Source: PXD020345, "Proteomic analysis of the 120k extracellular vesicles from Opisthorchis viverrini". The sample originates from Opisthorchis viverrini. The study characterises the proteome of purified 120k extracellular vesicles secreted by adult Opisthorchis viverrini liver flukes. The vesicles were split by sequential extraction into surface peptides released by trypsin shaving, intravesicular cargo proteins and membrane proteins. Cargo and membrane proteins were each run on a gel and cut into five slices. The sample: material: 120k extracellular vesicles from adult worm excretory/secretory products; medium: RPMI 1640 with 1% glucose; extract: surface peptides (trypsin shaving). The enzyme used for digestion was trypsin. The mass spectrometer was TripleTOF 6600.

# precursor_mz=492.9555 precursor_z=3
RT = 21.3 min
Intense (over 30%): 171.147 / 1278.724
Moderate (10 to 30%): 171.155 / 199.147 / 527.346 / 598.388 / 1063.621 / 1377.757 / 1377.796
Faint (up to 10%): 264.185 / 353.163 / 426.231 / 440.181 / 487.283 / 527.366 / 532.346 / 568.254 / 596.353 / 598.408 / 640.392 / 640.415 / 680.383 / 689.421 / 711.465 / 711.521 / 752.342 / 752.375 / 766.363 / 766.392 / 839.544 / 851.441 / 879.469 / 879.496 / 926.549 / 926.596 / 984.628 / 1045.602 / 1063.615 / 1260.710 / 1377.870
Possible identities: {"VVSQHSGALAPIAVK": 0.99}
Chemical formula: C66H113N19O19
Explained intensity: 67%
Backbone bonds with an ion: 9 of 14
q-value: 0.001
Neutral mass: 1475.845 Da
What each peak is: y(13) 1278.724 | a(2) 171.147 | b(2) 199.147 | y(5) 527.346 | y(14) 1377.796 | y(11) 1063.621 | y(6) 598.388 | y(13)-18 1260.710 | y(9) 839.544 | b(8) 766.392 | precursor-17^3 487.283 | b(9) 879.469 | y(11)-18 1045.602 | y(10) 926.549 | y(14)-18^2 680.383 | y(7) 711.465 | y(5)^2 264.185 | y(12)^2 596.353